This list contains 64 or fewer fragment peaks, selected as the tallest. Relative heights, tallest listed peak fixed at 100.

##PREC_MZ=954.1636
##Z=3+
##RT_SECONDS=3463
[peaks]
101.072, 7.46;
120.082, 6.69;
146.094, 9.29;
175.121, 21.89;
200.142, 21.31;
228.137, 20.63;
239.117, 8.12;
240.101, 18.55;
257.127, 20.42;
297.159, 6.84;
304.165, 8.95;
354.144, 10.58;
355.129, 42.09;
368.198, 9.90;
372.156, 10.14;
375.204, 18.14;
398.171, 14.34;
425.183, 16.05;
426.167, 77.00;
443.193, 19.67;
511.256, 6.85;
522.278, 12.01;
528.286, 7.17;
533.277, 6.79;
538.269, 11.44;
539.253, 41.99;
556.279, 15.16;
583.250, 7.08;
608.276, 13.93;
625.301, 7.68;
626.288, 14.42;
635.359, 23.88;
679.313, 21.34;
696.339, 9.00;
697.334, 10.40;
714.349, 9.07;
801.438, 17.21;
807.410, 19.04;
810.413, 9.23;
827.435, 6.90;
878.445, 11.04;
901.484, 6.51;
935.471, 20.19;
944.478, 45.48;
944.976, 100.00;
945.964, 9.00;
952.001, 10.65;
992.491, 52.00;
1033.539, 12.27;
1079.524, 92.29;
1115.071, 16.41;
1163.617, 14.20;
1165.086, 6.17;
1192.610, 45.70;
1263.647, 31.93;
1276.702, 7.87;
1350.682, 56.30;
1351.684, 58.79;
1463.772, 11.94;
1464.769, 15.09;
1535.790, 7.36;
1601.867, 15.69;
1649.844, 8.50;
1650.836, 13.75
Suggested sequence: NLSAFVYYTAEPDILGSTTQSDALKR 0.90
Mods: none
Intensity explained: 15%
Backbone bonds with an ion: 10 of 25
Observed mass: 2859.469 Da
Ion assignments: 175.121 -> y1; 1163.617 -> y11; 1276.702 -> y12; 1601.867 -> y15; 801.438 -> y15 2+; 901.484 -> y17 2+; 952.001 -> y18 2+; 1033.539 -> y19 2+; 1115.071 -> y20 2+; 228.137 -> b2; 533.277 -> b5; 297.159 -> b3-H2O; 368.198 -> b4-H2O; 200.142 -> a2; 101.072 -> imm(Q); 120.082 -> imm(F)
Likely interfering peptide: QQDALSALSGGAGDLFAER, charge 2, m/z 953.48; its peaks: 257.127 -> b2; 304.165 -> y2; 372.156 -> b3; 375.204 -> y3; 443.193 -> b4; 522.278 -> y4; 556.279 -> b5; 635.359 -> y5; 714.349 -> b7; 807.410 -> y7; 827.435 -> b8; 878.445 -> y8; 935.471 -> y9; 992.491 -> y10; 1079.524 -> y11; 1192.610 -> y12; 1263.647 -> y13; 1350.682 -> y14; 1463.772 -> y15; 1649.844 -> y17

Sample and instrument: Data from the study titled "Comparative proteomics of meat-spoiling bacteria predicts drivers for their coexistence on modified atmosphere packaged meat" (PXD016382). Conditions of this sample: material: bacterial cells; medium: meat simulation medium; time: exponential growth phase. The digestion used trypsin. The fragmentation method was HCD, and the measurements were made on Q Exactive HF-X.